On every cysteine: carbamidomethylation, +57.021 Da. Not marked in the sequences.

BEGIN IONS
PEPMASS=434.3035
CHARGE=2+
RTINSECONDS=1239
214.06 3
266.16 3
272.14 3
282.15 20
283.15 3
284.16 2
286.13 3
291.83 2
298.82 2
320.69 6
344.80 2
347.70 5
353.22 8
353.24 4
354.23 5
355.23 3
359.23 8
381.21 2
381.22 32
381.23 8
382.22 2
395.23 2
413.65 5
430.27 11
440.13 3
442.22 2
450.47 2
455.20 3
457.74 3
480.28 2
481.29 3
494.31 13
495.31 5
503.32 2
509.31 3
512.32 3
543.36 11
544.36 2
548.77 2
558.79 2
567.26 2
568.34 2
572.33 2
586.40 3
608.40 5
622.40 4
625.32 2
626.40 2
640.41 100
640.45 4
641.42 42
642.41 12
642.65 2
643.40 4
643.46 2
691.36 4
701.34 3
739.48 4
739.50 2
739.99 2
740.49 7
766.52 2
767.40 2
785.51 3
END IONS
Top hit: KVPLAVLK
Estimated probability: 0.90
Chemical formula: C42H78N10O9
Precursor mass error: -3.3 ppm
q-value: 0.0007
Protein match: Ubiquitin-ribosomal protein eL40 fusion protein (A0A7L5NVQ0)
Neutral mass: 866.592 Da
Order taken from the database: L7-K8
Ions assigned: 359.23 y(3), 430.27 y(4), 543.36 y(5), 640.41 y(6), 739.48 y(7), 509.31 b(5), 608.40 b(6), 544.36 y(5) 13C

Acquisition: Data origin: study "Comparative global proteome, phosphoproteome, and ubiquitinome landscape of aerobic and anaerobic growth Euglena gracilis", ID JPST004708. Derived from Euglena gracilis. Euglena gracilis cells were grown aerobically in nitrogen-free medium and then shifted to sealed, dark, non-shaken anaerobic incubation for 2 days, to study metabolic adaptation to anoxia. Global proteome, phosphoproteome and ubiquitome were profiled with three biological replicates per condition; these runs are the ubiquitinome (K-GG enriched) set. Conditions of this sample: strain: NIES-48; material: cells; treatment: anaerobic (sealed, dark, no shaking, 2 days); medium: nitrogen-free modified Cramer-Myers medium pH 3.5; extract: K-epsilon-GG ubiquitin remnant peptide enrichment; method: timsTOF HT, 60 min gradient, DDA. The protease here was trypsin. The fragment scans are low resolution (about ±0.5 m/z).